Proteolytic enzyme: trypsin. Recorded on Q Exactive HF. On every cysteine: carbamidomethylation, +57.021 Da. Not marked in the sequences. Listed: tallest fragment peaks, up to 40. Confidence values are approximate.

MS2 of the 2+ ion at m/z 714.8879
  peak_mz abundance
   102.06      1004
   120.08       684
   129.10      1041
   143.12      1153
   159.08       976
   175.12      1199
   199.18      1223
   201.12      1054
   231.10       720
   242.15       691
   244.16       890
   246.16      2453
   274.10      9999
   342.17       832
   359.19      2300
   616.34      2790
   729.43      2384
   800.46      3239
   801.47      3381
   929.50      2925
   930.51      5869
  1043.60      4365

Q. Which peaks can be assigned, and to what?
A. {"y1 +R": 175.12, "y2 +A": 246.16, "y6": 616.34, "y7 +L": 729.43, "y8 +A": 800.46, "y9 +E": 929.50, "b2 +TG": 159.08, "b3 +D": 274.10, "internal ALG": 242.15, "imm(E)": 102.06}

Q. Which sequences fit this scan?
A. TGDLLEALGLAEAR (high)